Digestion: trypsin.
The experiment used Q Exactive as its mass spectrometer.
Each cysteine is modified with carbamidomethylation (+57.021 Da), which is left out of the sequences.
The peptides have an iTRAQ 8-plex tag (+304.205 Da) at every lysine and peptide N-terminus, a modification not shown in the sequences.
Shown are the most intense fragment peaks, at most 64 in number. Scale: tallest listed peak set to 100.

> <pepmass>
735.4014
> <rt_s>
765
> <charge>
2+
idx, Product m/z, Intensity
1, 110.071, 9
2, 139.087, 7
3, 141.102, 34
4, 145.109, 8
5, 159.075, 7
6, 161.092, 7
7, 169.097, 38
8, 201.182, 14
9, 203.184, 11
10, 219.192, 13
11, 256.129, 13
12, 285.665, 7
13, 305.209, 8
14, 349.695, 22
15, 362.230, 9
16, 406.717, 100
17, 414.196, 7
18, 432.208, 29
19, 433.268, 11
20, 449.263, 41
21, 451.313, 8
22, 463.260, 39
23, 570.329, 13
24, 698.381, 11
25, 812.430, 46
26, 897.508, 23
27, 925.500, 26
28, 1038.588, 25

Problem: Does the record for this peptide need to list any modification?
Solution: No, none to report.

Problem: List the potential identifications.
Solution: GAHQNIIPASTG
Confidence in the match: secure, 99%

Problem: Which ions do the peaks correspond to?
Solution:
  812.430 b5
  463.260 b6++
  432.208 y5
  925.500 b6
  1038.588 b7
  897.508 a6
  256.129 internal PAS
  570.329 b3
  698.381 b4
  433.268 b2
  362.230 b1
  110.071 H immonium
  305.209 whole tag
  159.075 y2-H2O
  414.196 y5-H2O

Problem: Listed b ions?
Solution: b1, b2, b3, b4, b5, b6 and b7.

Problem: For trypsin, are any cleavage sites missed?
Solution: None present.

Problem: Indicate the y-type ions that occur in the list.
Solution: y5.

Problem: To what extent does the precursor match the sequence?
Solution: The expected m/z is 735.4043, making the error -4.0 ppm.